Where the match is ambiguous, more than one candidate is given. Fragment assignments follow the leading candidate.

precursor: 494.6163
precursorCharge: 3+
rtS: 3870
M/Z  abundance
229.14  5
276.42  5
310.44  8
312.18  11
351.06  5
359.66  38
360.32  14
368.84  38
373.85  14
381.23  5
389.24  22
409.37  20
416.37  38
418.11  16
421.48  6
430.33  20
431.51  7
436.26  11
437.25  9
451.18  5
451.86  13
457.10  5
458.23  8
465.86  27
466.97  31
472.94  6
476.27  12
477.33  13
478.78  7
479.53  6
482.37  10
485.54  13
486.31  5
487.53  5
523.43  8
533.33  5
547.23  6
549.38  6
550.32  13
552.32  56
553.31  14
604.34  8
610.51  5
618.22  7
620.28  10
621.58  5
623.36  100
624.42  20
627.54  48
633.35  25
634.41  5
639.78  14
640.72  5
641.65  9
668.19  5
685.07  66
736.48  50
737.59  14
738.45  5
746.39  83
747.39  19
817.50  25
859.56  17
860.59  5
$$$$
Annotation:
mz,ion
389.24,y3
552.32,y4
623.36,y5
312.18,y5++
736.48,y6
368.84,y6++
466.97,y8++
627.54,y11++
685.07,y12++
229.14,b2
550.32,b5
746.39,b7
373.85,b7++
859.56,b8
430.33,b8++
465.86,b9++
547.23,b10++
817.50,y7-H2O
409.37,y7-H2O++
553.31,y4 isotope
624.42,y5 isotope
737.59,y6 isotope
747.39,b7 isotope
860.59,b8 isotope
Call: IDLHAPVIAYIEK, 99%
PTMs: none
Formula: C70H112N16O19
Monoisotopic mass: 1480.8290 Da
Bond coverage: 7 of 12
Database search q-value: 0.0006
From protein: Alanine--tRNA ligase (alaS, A0A1M5ZIY5)
Position in protein: 247-259
Protein's organism: Butyrivibrio fibrisolvens
Precursor neutral mass: 1480.827 Da

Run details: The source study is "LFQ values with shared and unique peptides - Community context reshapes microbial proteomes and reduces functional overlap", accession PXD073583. The sample: medium: YCFA medium. Protease for the digest: trypsin. Fragmented by CID. Low-resolution MS/MS; allow 0.5 m/z on fragment masses.